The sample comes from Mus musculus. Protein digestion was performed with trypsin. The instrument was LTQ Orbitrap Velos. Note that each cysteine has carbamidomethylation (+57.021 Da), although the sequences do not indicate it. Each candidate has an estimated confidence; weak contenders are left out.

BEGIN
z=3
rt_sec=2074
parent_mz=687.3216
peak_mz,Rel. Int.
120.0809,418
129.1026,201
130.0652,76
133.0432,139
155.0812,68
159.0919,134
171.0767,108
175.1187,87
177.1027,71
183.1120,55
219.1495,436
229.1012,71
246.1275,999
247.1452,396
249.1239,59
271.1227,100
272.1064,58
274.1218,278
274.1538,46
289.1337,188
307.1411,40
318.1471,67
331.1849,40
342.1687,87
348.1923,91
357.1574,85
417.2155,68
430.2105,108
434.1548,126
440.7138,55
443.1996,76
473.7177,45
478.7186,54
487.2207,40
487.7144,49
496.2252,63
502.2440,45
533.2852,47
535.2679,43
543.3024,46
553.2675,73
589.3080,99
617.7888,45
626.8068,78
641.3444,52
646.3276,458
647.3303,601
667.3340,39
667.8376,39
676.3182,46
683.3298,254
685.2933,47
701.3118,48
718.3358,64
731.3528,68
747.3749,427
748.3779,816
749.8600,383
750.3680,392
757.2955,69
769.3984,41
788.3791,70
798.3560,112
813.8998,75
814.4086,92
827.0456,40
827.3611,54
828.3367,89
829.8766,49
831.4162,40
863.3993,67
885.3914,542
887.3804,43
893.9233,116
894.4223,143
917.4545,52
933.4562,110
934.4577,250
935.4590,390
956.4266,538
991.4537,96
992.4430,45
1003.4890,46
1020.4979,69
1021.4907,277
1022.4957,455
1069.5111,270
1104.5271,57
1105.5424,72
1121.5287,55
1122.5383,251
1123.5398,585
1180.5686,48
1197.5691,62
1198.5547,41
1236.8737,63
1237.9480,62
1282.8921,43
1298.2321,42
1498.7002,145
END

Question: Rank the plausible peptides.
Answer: CICKPGFQLASDGRYCK 99%

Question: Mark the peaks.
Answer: 120.0809 (F immonium) | 129.1026 (y1-H2O) | 133.0432 (a1) | 246.1275 (a2) | 274.1218 (b2) | 289.1337 (y2-H2O) | 307.1411 (y2) | 342.1687 (y5^2) | 430.2105 (PGFQ internal) | 434.1548 (b3) | 443.1996 (y7^2) | 478.7186 (y8^2) | 487.2207 (b8-H2O^2) | 487.7144 (b8-NH3^2) | 496.2252 (b8^2) | 535.2679 (y9^2) | 683.3298 (y5) | 749.8600 (y13^2) | 750.3680 (y13^2 iso1) | 798.3560 (y6) | 813.8998 (y14^2) | 814.4086 (y14^2 iso1) | 863.3993 (b7) | 885.3914 (y7) | 893.9233 (y15^2) | 894.4223 (y15^2 iso1) | 956.4266 (y8) | 991.4537 (b8) | 1069.5111 (y9) | 1104.5271 (b9) | 1197.5691 (y10) | 1498.7002 (y13)

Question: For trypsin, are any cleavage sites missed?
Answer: Yes; the enzyme missed 1, after R14.